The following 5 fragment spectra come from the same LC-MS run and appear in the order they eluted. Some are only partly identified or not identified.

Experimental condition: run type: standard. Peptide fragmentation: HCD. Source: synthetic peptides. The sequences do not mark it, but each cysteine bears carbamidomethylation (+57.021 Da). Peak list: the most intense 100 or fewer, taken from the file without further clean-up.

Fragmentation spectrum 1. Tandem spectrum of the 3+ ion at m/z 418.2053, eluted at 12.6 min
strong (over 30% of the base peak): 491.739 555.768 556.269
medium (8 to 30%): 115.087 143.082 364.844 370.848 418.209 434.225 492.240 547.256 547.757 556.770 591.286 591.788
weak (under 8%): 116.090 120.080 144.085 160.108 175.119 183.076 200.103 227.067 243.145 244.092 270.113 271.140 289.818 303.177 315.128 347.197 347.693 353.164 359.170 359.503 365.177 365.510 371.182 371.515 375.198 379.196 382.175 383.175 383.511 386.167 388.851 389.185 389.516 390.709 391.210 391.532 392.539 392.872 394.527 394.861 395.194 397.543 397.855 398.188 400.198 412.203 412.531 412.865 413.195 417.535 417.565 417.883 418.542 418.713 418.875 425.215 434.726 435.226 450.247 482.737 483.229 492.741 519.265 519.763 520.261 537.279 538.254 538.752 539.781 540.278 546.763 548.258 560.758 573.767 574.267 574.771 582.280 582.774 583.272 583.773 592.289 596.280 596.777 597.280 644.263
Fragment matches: y1 = 175.119; y2 = 303.177; y3 = 450.247; y4 = 537.279; y5^2+ = 347.197; y6^2+ = 390.709; y7^2+ = 434.225; y8^2+ = 491.739; y9^2+ = 555.768; y9^3+ = 370.848; y10^2+ = 591.286; y10^3+ = 394.527; b2 = 143.082; b3 = 271.140; b4 = 386.167; y4-18 = 519.265; y7-18^2+ = 425.215; y8-18^2+ = 482.737; y8-17^2+ = 483.229; y9-18^2+ = 546.763; y9-17^2+ = 547.256; y10-18^2+ = 582.280; y10-17^2+ = 582.774; a2 = 115.087; a3 = 243.145; parent-18^3+ = 412.203; parent-17^3+ = 412.531; parent^3+ = 418.209; int. AQ = 200.103; int. QD = 244.092; int. AQD = 315.128; int. RSF = 391.210; imm F = 120.080; a2 isotope = 116.090; b2 isotope = 144.085; y9^3+ isotope = 371.182; y9^3+ 2nd isotope = 371.515; y10^3+ isotope = 394.861; y10^3+ 2nd isotope = 395.194; parent-17^3+ isotope = 412.865; parent-17^3+ 2nd isotope = 413.195; parent^3+ isotope = 418.542; parent^3+ 2nd isotope = 418.875; y7^2+ isotope = 434.726; y7^2+ 2nd isotope = 435.226; y8^2+ isotope = 492.240; y8^2+ 2nd isotope = 492.741; y9-17^2+ isotope = 547.757; y9-17^2+ 2nd isotope = 548.258; y9^2+ isotope = 556.269; y9^2+ 2nd isotope = 556.770; y10-17^2+ isotope = 583.272; y10-17^2+ 2nd isotope = 583.773; y10^2+ isotope = 591.788; y10^2+ 2nd isotope = 592.289
Top hit: AAQDSSRSFQR
ID confidence: high, 99%
Next best: none close
Molecular formula: C50H81N19O19 | Explained intensity: 90%

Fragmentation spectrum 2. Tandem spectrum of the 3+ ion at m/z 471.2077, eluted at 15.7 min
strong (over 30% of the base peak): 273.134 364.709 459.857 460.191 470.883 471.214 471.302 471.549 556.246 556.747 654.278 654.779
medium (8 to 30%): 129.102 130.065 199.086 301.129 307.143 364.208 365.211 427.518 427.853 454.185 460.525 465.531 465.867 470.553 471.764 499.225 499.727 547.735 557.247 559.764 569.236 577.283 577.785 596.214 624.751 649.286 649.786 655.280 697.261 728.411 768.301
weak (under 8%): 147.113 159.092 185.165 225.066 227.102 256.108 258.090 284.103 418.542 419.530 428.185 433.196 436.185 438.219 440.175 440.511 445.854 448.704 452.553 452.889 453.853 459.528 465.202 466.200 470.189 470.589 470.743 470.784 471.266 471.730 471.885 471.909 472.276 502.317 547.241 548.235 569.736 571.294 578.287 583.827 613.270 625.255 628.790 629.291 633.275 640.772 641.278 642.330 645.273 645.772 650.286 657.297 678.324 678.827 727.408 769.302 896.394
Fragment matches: y1 = 147.113; y2 = 307.143; y3 = 436.185; y4 = 596.214; y5 = 697.261; y6 = 768.301; y7 = 896.394; y7^2+ = 448.704; y8^2+ = 499.225; y9^2+ = 556.246; y10^2+ = 649.286; y10^3+ = 433.196; b2 = 301.129; y1-18 = 129.102; y9-18^2+ = 547.241; y9-17^2+ = 547.735; y10-17^2+ = 640.772; b2-17 = 284.103; a2 = 273.134; parent-18^3+ = 465.202; parent-17^3+ = 465.531; imm W = 159.092; parent-17^3+ isotope = 465.867; parent-17^3+ 2nd isotope = 466.200; y8^2+ isotope = 499.727; y9-17^2+ isotope = 548.235; y9^2+ isotope = 556.747; y9^2+ 2nd isotope = 557.247; y10-17^2+ isotope = 641.278; y10^2+ isotope = 649.786; y10^2+ 2nd isotope = 650.286; y6 isotope = 769.302
Top hit: NWNTKATCECK
ID confidence: high, 99%
Next best: none close
Molecular formula: C57H90N18O20S2 | Explained intensity: 36%

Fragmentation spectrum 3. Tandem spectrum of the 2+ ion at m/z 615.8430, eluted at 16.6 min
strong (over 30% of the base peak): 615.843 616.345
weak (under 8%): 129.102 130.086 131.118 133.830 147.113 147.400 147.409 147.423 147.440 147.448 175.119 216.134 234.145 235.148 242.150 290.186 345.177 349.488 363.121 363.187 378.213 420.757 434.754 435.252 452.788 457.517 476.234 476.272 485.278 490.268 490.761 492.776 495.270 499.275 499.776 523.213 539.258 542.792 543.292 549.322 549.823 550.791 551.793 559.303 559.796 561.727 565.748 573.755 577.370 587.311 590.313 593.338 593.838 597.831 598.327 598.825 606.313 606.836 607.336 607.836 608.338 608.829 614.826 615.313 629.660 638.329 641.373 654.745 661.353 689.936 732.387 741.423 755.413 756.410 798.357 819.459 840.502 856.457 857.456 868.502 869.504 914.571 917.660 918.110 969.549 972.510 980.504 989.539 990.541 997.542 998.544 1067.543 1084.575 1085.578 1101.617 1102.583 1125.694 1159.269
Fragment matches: y1 = 147.113; y2 = 234.145; y3 = 363.187; y4 = 476.272; y5 = 590.313; y6 = 661.353; y7 = 732.387; y9 = 989.539; y9^2+ = 495.270; y10^2+ = 559.303; b2 = 242.150; b6 = 641.373; b7 = 755.413; b7^2+ = 378.213; b8 = 868.502; b8^2+ = 434.754; b9 = 997.542; b9^2+ = 499.275; b10 = 1084.575; b10^2+ = 542.792; y1-18 = 129.102; y1-17 = 130.086; y2-18 = 216.134; y3-18 = 345.177; y9-17 = 972.510; y10-17^2+ = 550.791; b9-18^2+ = 490.268; b9-17^2+ = 490.761; b10-17 = 1067.543; a8 = 840.502; a9 = 969.549; parent-18^2+ = 606.836; parent^2+ = 615.843; y2 isotope = 235.148; b8^2+ isotope = 435.252; b9^2+ isotope = 499.776; b10^2+ isotope = 543.292; parent-18^2+ isotope = 607.336; parent-18^2+ 2nd isotope = 607.836; parent-18^2+ 3rd isotope = 608.338; parent^2+ isotope = 616.345; b7 isotope = 756.410; b8 isotope = 869.504; y9 isotope = 990.541; b9 isotope = 998.544; b10 isotope = 1085.578
Top hit: LQTRAANLESK
ID confidence: high, 99%
Next best: none close
Molecular formula: C51H91N17O18 | Explained intensity: 96%

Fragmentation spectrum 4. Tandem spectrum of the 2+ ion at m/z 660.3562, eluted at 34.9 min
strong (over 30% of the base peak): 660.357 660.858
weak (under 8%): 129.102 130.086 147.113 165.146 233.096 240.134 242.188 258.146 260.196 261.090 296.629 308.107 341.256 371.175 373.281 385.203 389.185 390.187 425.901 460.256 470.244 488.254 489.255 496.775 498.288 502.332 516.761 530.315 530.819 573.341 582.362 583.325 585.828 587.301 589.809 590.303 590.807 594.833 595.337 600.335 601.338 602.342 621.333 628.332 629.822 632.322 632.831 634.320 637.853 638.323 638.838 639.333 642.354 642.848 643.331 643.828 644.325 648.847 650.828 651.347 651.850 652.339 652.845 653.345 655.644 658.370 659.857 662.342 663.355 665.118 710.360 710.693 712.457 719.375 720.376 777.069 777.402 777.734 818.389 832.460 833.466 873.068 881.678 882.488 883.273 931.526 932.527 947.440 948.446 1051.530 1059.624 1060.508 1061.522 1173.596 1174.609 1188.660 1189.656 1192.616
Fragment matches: y1 = 147.113; y2 = 260.196; y3 = 373.281; y6 = 719.375; y7 = 832.460; y8 = 931.526; y9 = 1059.624; y9^2+ = 530.315; y10 = 1188.660; y10^2+ = 594.833; b2 = 261.090; b3 = 389.185; b4 = 488.254; b5 = 601.338; b7 = 818.389; b8 = 947.440; b9 = 1060.508; b10 = 1173.596; b10^2+ = 587.301; y1-18 = 129.102; y1-17 = 130.086; y2-18 = 242.188; y10-18^2+ = 585.828; b3-18 = 371.175; b4-18 = 470.244; b5-18 = 583.325; a2 = 233.096; a4 = 460.256; a5 = 573.341; parent-18^2+ = 651.347; parent-17^2+ = 651.850; parent^2+ = 660.357; int. EK-18 = 240.134; int. EK = 258.146; int. KVL = 341.256; b3 isotope = 390.187; b4 isotope = 489.255; y9^2+ isotope = 530.819; y10^2+ isotope = 595.337; b5 isotope = 602.342; parent^2+ isotope = 660.858; y6 isotope = 720.376; y7 isotope = 833.466; y8 isotope = 932.527; b8 isotope = 948.446; b10 isotope = 1174.609; y10 isotope = 1189.656
Top hit: MEKVLGCELLK
ID confidence: high, 99%
Next best: none close
Molecular formula: C57H102N14O17S2 | Explained intensity: 96%

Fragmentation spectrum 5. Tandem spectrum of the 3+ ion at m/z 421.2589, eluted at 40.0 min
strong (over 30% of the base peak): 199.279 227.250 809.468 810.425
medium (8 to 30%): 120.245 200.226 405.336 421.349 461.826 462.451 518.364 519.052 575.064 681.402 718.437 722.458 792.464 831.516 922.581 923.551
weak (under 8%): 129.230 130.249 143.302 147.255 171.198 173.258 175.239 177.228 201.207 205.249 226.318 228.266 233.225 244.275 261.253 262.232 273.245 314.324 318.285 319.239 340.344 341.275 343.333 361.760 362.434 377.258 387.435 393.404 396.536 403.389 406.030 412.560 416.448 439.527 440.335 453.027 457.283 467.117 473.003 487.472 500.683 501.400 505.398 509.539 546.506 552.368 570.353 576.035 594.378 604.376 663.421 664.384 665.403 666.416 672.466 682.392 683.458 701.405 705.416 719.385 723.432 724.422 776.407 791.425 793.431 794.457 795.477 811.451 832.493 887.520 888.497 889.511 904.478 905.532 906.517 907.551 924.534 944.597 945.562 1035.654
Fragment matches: y7-18 = 791.425
Top hit: IILLSGFRTNK
ID confidence: low, 60%
Next best: anything else - low, 40%